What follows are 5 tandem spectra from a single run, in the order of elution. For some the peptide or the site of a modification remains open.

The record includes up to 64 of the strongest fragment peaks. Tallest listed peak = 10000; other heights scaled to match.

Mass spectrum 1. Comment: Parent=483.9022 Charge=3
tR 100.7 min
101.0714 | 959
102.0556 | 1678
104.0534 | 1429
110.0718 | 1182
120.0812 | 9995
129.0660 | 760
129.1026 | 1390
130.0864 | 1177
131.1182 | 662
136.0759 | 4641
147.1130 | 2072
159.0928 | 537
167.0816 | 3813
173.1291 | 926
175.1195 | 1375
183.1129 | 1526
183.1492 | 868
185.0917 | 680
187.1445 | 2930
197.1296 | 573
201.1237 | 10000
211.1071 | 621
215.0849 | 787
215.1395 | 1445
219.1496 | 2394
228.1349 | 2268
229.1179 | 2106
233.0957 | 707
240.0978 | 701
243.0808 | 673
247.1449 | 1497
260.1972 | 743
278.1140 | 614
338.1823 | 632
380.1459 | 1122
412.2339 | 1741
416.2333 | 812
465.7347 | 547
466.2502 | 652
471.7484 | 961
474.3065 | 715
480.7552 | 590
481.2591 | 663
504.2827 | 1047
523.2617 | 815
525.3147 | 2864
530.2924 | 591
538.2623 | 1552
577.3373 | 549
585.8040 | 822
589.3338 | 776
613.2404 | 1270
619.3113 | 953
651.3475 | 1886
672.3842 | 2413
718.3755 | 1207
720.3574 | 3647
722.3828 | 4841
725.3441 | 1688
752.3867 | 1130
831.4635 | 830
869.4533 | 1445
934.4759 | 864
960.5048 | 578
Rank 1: QQMQDFFLAH[+57.0215]K
Match probability: 0.75
Competing matches: another sequence or form (prob. 0.25)
Fragment ions:
101.0714 | 959 [a(1)]
102.0556 | 1678 [n/a]
104.0534 | 1429 [imm M]
110.0718 | 1182 [imm H]
120.0812 | 9995 [imm F]
129.0660 | 760 [n/a]
129.1026 | 1390 [y(1)-H2O]
130.0864 | 1177 [y(1)-NH3]
131.1182 | 662 [n/a]
136.0759 | 4641 [n/a]
147.1130 | 2072 [y(1)]
159.0928 | 537 [n/a]
167.0816 | 3813 [n/a]
173.1291 | 926 [n/a]
175.1195 | 1375 [n/a]
183.1129 | 1526 [n/a]
183.1492 | 868 [n/a]
185.0917 | 680 [n/a]
187.1445 | 2930 [n/a]
197.1296 | 573 [n/a]
201.1237 | 10000 [n/a]
211.1071 | 621 [n/a]
215.0849 | 787 [n/a]
215.1395 | 1445 [n/a]
219.1496 | 2394 [n/a]
228.1349 | 2268 [n/a]
229.1179 | 2106 [n/a]
233.0957 | 707 [n/a]
240.0978 | 701 [b(2)-NH3]
243.0808 | 673 [n/a]
247.1449 | 1497 [n/a]
260.1972 | 743 [n/a]
278.1140 | 614 [n/a]
338.1823 | 632 [n/a]
380.1459 | 1122 [n/a]
412.2339 | 1741 [y(3)]
416.2333 | 812 [n/a]
465.7347 | 547 [n/a]
466.2502 | 652 [n/a]
471.7484 | 961 [n/a]
474.3065 | 715 [n/a]
480.7552 | 590 [n/a]
481.2591 | 663 [n/a]
504.2827 | 1047 [n/a]
523.2617 | 815 [y(8)-NH3^2]
525.3147 | 2864 [y(4)]
530.2924 | 591 [n/a]
538.2623 | 1552 [n/a]
577.3373 | 549 [n/a]
585.8040 | 822 [n/a]
589.3338 | 776 [n/a]
613.2404 | 1270 [b(5)-H2O]
619.3113 | 953 [n/a]
651.3475 | 1886 [n/a]
672.3842 | 2413 [y(5)]
718.3755 | 1207 [n/a]
720.3574 | 3647 [n/a]
722.3828 | 4841 [n/a]
725.3441 | 1688 [n/a]
752.3867 | 1130 [n/a]
831.4635 | 830 [n/a]
869.4533 | 1445 [n/a]
934.4759 | 864 [y(7)]
960.5048 | 578 [n/a]

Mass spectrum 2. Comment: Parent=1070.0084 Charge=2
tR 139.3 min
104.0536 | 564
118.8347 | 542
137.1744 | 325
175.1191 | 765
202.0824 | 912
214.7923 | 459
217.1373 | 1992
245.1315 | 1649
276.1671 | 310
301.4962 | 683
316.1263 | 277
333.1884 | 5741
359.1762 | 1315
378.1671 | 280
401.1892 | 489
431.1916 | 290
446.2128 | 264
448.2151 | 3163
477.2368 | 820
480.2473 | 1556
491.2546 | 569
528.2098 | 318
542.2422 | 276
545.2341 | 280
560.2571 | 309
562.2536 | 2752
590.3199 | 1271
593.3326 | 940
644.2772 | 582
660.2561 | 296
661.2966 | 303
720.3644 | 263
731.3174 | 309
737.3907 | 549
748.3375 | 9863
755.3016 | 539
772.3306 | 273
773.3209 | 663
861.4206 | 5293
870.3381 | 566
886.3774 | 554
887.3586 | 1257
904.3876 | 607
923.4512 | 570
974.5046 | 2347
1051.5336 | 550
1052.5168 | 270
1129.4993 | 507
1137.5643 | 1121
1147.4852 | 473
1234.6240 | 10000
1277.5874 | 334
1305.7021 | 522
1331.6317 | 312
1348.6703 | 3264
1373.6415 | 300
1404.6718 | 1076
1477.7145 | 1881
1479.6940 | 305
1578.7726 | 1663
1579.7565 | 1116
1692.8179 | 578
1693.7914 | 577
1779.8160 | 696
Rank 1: MLNSNTENPYLIWNN[+0.9840]GTR selected as M+1
Match probability: 0.90
Fragment ions:
104.0536 | 564 [imm M]
118.8347 | 542 [n/a]
137.1744 | 325 [n/a]
175.1191 | 765 [y(1)]
202.0824 | 912 [NS internal]
214.7923 | 459 [n/a]
217.1373 | 1992 [a(2)]
245.1315 | 1649 [b(2)]
276.1671 | 310 [y(2)]
301.4962 | 683 [n/a]
316.1263 | 277 [NSN internal]
333.1884 | 5741 [y(3)]
359.1762 | 1315 [b(3)]
378.1671 | 280 [n/a]
401.1892 | 489 [n/a]
431.1916 | 290 [y(4)-NH3]
446.2128 | 264 [b(4)]
448.2151 | 3163 [y(4)]
477.2368 | 820 [n/a]
480.2473 | 1556 [n/a]
491.2546 | 569 [n/a]
528.2098 | 318 [n/a]
542.2422 | 276 [b(5)-H2O]
545.2341 | 280 [y(5)-NH3]
560.2571 | 309 [b(5)]
562.2536 | 2752 [y(5)]
590.3199 | 1271 [n/a]
593.3326 | 940 [n/a]
644.2772 | 582 [b(6)-NH3]
660.2561 | 296 [n/a]
661.2966 | 303 [b(6)]
720.3644 | 263 [n/a]
731.3174 | 309 [y(6)-NH3]
737.3907 | 549 [n/a]
748.3375 | 9863 [y(6)]
755.3016 | 539 [n/a]
772.3306 | 273 [b(7)-H2O]
773.3209 | 663 [b(7)-NH3]
861.4206 | 5293 [y(7)]
870.3381 | 566 [n/a]
886.3774 | 554 [b(8)-H2O]
887.3586 | 1257 [b(8)-NH3]
904.3876 | 607 [b(8)]
923.4512 | 570 [n/a]
974.5046 | 2347 [y(8)]
1051.5336 | 550 [n/a]
1052.5168 | 270 [n/a]
1129.4993 | 507 [n/a]
1137.5643 | 1121 [y(9)]
1147.4852 | 473 [b(10)-NH3]
1234.6240 | 10000 [y(10)]
1277.5874 | 334 [b(11)]
1305.7021 | 522 [n/a]
1331.6317 | 312 [y(11)-NH3]
1348.6703 | 3264 [y(11)]
1373.6415 | 300 [b(12)-NH3]
1404.6718 | 1076 [n/a]
1477.7145 | 1881 [y(12)]
1479.6940 | 305 [n/a]
1578.7726 | 1663 [y(13)]
1579.7565 | 1116 [n/a]
1692.8179 | 578 [y(14)]
1693.7914 | 577 [n/a]
1779.8160 | 696 [y(15)]

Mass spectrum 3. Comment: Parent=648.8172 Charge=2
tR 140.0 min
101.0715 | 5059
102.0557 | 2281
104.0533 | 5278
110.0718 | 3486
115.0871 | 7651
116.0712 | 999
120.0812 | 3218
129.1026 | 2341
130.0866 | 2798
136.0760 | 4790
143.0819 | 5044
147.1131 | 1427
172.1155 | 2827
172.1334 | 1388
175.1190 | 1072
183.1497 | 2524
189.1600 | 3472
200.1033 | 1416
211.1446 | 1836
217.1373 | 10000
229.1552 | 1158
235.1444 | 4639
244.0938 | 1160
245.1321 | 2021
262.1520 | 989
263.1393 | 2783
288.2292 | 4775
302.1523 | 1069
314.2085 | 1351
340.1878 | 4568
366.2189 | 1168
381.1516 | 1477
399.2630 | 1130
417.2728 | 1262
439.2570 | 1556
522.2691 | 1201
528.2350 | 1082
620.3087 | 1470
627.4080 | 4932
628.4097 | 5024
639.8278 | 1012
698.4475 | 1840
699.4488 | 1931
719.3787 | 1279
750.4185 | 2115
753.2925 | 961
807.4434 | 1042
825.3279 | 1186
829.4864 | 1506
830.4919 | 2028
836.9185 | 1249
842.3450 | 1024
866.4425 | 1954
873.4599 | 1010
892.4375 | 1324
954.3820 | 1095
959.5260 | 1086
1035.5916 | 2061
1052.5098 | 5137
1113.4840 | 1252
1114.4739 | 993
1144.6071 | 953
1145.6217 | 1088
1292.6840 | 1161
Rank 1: MLGEFVNMVEK
Match probability: 0.90
Fragment ions:
101.0715 | 5059 [n/a]
102.0557 | 2281 [imm E]
104.0533 | 5278 [imm M]
110.0718 | 3486 [n/a]
115.0871 | 7651 [n/a]
116.0712 | 999 [n/a]
120.0812 | 3218 [imm F]
129.1026 | 2341 [y(1)-H2O]
130.0866 | 2798 [y(1)-NH3]
136.0760 | 4790 [n/a]
143.0819 | 5044 [n/a]
147.1131 | 1427 [y(1)]
172.1155 | 2827 [n/a]
172.1334 | 1388 [n/a]
175.1190 | 1072 [n/a]
183.1497 | 2524 [n/a]
189.1600 | 3472 [n/a]
200.1033 | 1416 [n/a]
211.1446 | 1836 [n/a]
217.1373 | 10000 [a(2)]
229.1552 | 1158 [n/a]
235.1444 | 4639 [n/a]
244.0938 | 1160 [n/a]
245.1321 | 2021 [b(2)]
262.1520 | 989 [n/a]
263.1393 | 2783 [n/a]
288.2292 | 4775 [n/a]
302.1523 | 1069 [b(3)]
314.2085 | 1351 [n/a]
340.1878 | 4568 [n/a]
366.2189 | 1168 [n/a]
381.1516 | 1477 [n/a]
399.2630 | 1130 [n/a]
417.2728 | 1262 [n/a]
439.2570 | 1556 [n/a]
522.2691 | 1201 [n/a]
528.2350 | 1082 [n/a]
620.3087 | 1470 [y(5)]
627.4080 | 4932 [n/a]
628.4097 | 5024 [n/a]
639.8278 | 1012 [n/a]
698.4475 | 1840 [n/a]
699.4488 | 1931 [n/a]
719.3787 | 1279 [y(6)]
750.4185 | 2115 [n/a]
753.2925 | 961 [n/a]
807.4434 | 1042 [n/a]
825.3279 | 1186 [n/a]
829.4864 | 1506 [n/a]
830.4919 | 2028 [n/a]
836.9185 | 1249 [n/a]
842.3450 | 1024 [n/a]
866.4425 | 1954 [y(7)]
873.4599 | 1010 [n/a]
892.4375 | 1324 [n/a]
954.3820 | 1095 [n/a]
959.5260 | 1086 [n/a]
1035.5916 | 2061 [n/a]
1052.5098 | 5137 [y(9)]
1113.4840 | 1252 [n/a]
1114.4739 | 993 [n/a]
1144.6071 | 953 [n/a]
1145.6217 | 1088 [n/a]
1292.6840 | 1161 [n/a]

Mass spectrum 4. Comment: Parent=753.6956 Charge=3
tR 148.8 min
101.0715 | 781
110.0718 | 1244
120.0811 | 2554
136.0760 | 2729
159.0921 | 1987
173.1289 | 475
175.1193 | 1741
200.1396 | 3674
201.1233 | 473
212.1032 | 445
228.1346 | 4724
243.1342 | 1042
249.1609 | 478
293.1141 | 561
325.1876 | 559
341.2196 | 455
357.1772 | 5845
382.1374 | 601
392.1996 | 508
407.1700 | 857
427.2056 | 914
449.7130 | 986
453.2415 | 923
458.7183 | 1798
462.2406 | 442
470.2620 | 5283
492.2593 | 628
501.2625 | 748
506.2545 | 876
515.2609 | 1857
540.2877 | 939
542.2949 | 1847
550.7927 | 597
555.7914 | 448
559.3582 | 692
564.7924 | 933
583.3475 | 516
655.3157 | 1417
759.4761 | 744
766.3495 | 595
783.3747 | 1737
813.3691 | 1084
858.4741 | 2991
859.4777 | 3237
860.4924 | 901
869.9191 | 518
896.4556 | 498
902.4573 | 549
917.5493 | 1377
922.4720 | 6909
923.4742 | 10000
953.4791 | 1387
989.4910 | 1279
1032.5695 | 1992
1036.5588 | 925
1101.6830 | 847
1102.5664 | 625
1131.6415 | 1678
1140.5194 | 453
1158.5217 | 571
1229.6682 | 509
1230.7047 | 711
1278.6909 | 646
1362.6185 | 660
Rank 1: YGWLLHDGESFGLQDIHDR selected as M+1
Match probability: 0.99
Fragment ions:
101.0715 | 781 [imm Q]
110.0718 | 1244 [imm H]
120.0811 | 2554 [imm F]
136.0760 | 2729 [imm Y]
159.0921 | 1987 [imm W]
173.1289 | 475 [n/a]
175.1193 | 1741 [y(1)]
200.1396 | 3674 [n/a]
201.1233 | 473 [n/a]
212.1032 | 445 [n/a]
228.1346 | 4724 [n/a]
243.1342 | 1042 [n/a]
249.1609 | 478 [n/a]
293.1141 | 561 [n/a]
325.1876 | 559 [n/a]
341.2196 | 455 [n/a]
357.1772 | 5845 [LQD internal]
382.1374 | 601 [n/a]
392.1996 | 508 [n/a]
407.1700 | 857 [b(3)]
427.2056 | 914 [y(3)]
449.7130 | 986 [n/a]
453.2415 | 923 [n/a]
458.7183 | 1798 [n/a]
462.2406 | 442 [n/a]
470.2620 | 5283 [LQDI internal]
492.2593 | 628 [n/a]
501.2625 | 748 [n/a]
506.2545 | 876 [n/a]
515.2609 | 1857 [n/a]
540.2877 | 939 [y(4)]
542.2949 | 1847 [n/a]
550.7927 | 597 [n/a]
555.7914 | 448 [n/a]
559.3582 | 692 [n/a]
564.7924 | 933 [n/a]
583.3475 | 516 [n/a]
655.3157 | 1417 [y(5)]
759.4761 | 744 [n/a]
766.3495 | 595 [y(6)-NH3]
783.3747 | 1737 [y(6)]
813.3691 | 1084 [y(14)^2]
858.4741 | 2991 [n/a]
859.4777 | 3237 [n/a]
860.4924 | 901 [n/a]
869.9191 | 518 [y(15)^2]
896.4556 | 498 [y(7)]
902.4573 | 549 [n/a]
917.5493 | 1377 [n/a]
922.4720 | 6909 [n/a]
923.4742 | 10000 [n/a]
953.4791 | 1387 [y(8)]
989.4910 | 1279 [n/a]
1032.5695 | 1992 [n/a]
1036.5588 | 925 [n/a]
1101.6830 | 847 [n/a]
1102.5664 | 625 [n/a]
1131.6415 | 1678 [n/a]
1140.5194 | 453 [b(10)-H2O]
1158.5217 | 571 [b(10)]
1229.6682 | 509 [n/a]
1230.7047 | 711 [n/a]
1278.6909 | 646 [n/a]
1362.6185 | 660 [b(12)]

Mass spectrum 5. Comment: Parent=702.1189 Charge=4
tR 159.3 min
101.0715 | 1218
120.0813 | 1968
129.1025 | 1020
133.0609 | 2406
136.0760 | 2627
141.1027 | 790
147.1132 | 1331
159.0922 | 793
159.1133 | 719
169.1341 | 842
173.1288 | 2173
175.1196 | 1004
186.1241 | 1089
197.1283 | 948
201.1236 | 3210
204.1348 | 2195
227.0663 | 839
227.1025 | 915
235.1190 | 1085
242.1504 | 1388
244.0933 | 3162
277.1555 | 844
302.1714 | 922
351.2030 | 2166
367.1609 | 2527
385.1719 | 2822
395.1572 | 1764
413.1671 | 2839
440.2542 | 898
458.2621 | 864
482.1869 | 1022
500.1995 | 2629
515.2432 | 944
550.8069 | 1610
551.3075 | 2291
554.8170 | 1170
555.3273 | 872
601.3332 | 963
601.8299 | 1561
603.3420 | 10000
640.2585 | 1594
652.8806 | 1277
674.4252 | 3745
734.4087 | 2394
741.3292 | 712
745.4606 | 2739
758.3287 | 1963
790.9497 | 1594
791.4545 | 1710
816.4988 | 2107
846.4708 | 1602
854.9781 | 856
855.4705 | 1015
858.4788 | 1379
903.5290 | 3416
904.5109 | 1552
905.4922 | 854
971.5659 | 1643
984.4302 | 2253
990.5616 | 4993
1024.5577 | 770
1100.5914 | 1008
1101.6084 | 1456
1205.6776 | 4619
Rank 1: DQAEK[+57.0215]EPELQLYVPHLQNNTILR
Match probability: 0.60
Competing matches: DQAEKE[+57.0215]PELQLYVPHLQNNTILR (prob. 0.05); DQAE[+57.0215]KEPELQLYVPHLQNNTILR (prob. 0.05); another sequence or form (prob. 0.30)
Fragment ions, taking the likeliest candidate:
101.0715 | 1218 [imm Q]
120.0813 | 1968 [n/a]
129.1025 | 1020 [n/a]
133.0609 | 2406 [n/a]
136.0760 | 2627 [imm Y]
141.1027 | 790 [n/a]
147.1132 | 1331 [n/a]
159.0922 | 793 [n/a]
159.1133 | 719 [n/a]
169.1341 | 842 [n/a]
173.1288 | 2173 [n/a]
175.1196 | 1004 [y(1)]
186.1241 | 1089 [n/a]
197.1283 | 948 [n/a]
201.1236 | 3210 [n/a]
204.1348 | 2195 [n/a]
227.0663 | 839 [b(2)-NH3]
227.1025 | 915 [n/a]
235.1190 | 1085 [n/a]
242.1504 | 1388 [n/a]
244.0933 | 3162 [b(2)]
277.1555 | 844 [n/a]
302.1714 | 922 [n/a]
351.2030 | 2166 [n/a]
367.1609 | 2527 [n/a]
385.1719 | 2822 [n/a]
395.1572 | 1764 [n/a]
413.1671 | 2839 [n/a]
440.2542 | 898 [n/a]
458.2621 | 864 [n/a]
482.1869 | 1022 [n/a]
500.1995 | 2629 [n/a]
515.2432 | 944 [AEK[+57.0215]E internal]
550.8069 | 1610 [n/a]
551.3075 | 2291 [n/a]
554.8170 | 1170 [y(9)^2]
555.3273 | 872 [n/a]
601.3332 | 963 [n/a]
601.8299 | 1561 [n/a]
603.3420 | 10000 [y(10)^2]
640.2585 | 1594 [n/a]
652.8806 | 1277 [y(11)^2]
674.4252 | 3745 [n/a]
734.4087 | 2394 [y(12)^2]
741.3292 | 712 [n/a]
745.4606 | 2739 [n/a]
758.3287 | 1963 [b(6)]
790.9497 | 1594 [y(13)^2]
791.4545 | 1710 [y(13)^2 isotope]
816.4988 | 2107 [n/a]
846.4708 | 1602 [y(14)-NH3^2]
854.9781 | 856 [y(14)^2]
855.4705 | 1015 [n/a]
858.4788 | 1379 [y(7)]
903.5290 | 3416 [n/a]
904.5109 | 1552 [n/a]
905.4922 | 854 [n/a]
971.5659 | 1643 [y(8)]
984.4302 | 2253 [b(8)]
990.5616 | 4993 [n/a]
1024.5577 | 770 [n/a]
1100.5914 | 1008 [n/a]
1101.6084 | 1456 [n/a]
1205.6776 | 4619 [y(10)]

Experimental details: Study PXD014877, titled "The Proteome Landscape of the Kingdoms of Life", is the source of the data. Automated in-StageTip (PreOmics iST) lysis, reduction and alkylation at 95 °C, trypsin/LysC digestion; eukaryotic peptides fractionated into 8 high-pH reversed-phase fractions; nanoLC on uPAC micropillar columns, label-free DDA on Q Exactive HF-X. Conditions of this sample: organism: Gallus gallus; fraction: high-pH fraction 7. Digest: trypsin. These are HCD spectra.